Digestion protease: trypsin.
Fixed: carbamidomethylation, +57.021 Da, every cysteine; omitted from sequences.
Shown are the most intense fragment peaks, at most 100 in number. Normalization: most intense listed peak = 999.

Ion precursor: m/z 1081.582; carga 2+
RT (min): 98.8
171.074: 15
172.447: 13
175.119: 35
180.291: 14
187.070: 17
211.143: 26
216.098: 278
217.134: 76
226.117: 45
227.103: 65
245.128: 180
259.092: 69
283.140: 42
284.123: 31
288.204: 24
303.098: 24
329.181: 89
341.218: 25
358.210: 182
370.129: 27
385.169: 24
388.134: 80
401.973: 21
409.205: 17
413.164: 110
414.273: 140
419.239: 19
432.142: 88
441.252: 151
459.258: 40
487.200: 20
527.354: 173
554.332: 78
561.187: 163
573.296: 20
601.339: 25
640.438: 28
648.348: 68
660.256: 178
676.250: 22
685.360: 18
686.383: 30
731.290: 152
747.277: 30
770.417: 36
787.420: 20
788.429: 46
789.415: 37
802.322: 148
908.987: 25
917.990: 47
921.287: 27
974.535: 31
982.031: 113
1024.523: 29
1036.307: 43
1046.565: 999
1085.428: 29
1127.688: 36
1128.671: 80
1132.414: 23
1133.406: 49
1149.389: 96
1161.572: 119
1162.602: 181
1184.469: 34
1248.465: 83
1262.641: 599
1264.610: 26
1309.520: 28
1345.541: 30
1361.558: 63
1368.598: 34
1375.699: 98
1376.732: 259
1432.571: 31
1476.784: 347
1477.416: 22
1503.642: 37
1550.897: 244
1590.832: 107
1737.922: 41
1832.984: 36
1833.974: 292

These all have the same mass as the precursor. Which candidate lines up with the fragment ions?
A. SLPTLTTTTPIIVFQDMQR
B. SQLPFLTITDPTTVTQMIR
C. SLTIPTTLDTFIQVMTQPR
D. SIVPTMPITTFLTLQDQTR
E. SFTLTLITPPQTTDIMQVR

B
Matched fragment ions of the b and y series: 1 for A, 15 for B, 1 for C, 2 for D and 1 for E.

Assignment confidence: 99%
Ion assignments: 175.119 y1, 211.143 int. LP, 216.098 b2, 217.134 int. PF-CO, 245.128 int. PF, 288.204 y2, 329.181 b3, 358.210 int. LPF, 409.205 b4-NH3, 419.239 y3, 459.258 int. PFLT, 573.296 b5, 648.348 y5, 686.383 b6, 770.417 b7-NH3, 787.420 b7, 908.987 y16-NH3++, 1046.565 y9, 1161.572 y10, 1262.641 y11, 1375.699 y12, 1476.784 y13, 1833.974 y16
Further peaks fit a co-eluting peptide: SLPEGEPEIEIESLIIPAVK (2+), giving 414.273 y4, 527.354 y5, 640.438 y6, 1550.897 y14